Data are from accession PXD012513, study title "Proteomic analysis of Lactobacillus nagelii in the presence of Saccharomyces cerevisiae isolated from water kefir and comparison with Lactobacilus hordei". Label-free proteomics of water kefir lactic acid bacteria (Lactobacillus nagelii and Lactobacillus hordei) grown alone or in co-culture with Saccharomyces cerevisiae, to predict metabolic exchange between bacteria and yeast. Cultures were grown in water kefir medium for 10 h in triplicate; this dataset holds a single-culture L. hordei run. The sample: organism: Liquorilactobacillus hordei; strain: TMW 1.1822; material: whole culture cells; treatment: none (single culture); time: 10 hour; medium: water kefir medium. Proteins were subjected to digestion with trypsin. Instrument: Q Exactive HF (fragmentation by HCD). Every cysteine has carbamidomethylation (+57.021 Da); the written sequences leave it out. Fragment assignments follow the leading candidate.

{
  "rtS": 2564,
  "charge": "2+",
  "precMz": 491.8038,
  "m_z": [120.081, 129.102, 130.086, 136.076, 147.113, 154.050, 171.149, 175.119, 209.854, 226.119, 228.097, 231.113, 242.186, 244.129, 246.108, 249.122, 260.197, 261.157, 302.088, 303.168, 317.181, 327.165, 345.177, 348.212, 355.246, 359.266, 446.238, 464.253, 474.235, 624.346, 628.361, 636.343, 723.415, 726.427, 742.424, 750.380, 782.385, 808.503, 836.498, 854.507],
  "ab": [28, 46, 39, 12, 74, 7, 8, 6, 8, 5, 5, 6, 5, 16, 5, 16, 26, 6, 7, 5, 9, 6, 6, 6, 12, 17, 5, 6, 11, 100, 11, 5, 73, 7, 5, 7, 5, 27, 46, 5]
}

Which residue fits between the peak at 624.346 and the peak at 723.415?
The observed gap, 99.069, agrees with the residue mass of valine (V), 99.068.

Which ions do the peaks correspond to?
y1 +K = 147.113; y2 +L = 260.197; y3 +V = 359.266; y6 +PGD = 628.361; b3 +VVR = 355.246; b6 +PGD = 624.346; b7 +V = 723.415; b8 +L = 836.498; y1-H2O = 129.102; y1-NH3 = 130.086; y2-H2O = 242.186; a2 = 171.149; a8 = 808.503

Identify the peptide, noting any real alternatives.
VVRPGDVLK (confident)

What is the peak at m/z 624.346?
Identity of m/z 624.346: b6 - the first 6 residues (VVRPGD), charge 1+.

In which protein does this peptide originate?
3-hydroxyacyl-[acyl-carrier-protein] dehydratase FabZ (fabZ, A0A3S6QU51, Liquorilactobacillus nagelii), residues 98 to 106 (other genes whose proteins hold it: 1).